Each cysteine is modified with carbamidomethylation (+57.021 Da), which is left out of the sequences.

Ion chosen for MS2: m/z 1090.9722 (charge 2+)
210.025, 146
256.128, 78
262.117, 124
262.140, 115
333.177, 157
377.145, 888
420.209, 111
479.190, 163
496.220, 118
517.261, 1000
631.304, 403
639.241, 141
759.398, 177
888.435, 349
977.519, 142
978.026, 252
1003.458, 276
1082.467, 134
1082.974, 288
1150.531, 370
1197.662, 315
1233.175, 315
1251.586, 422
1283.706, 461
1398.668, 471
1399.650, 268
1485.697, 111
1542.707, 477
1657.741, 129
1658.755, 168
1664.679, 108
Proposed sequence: FNDFDGSFTFDEKNPSADK (0.99)
PTMs: none
Formula: C97H133N23O35
Calculated monoisotopic mass: 2179.9334 Da
Precursor mass error: -1.6 ppm
Backbone bonds with an ion: 16 of 18
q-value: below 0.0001
Taxon: Pseudomonas aeruginosa
Order not fixed by the main ion series: F1-N2, D18-K19
Peak identities:
517.261: y5
377.145: b3
1542.707: y14
1398.668: y12
1251.586: y11
631.304: y6
1150.531: y10
888.435: y8
1082.974: parent-NH3^2 iso1
1003.458: y9
759.398: y7
1658.755: y15 iso1
333.177: y3
639.241: b5
1082.467: parent-NH3^2
1657.741: y15
262.117: b2
262.140: y2
1485.697: y13
420.209: y4
1664.679: b14
256.128: int. PSA

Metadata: Source species: Pseudomonas aeruginosa PAO1. Protein cleavage by trypsin. Instrument of acquisition: Q Exactive.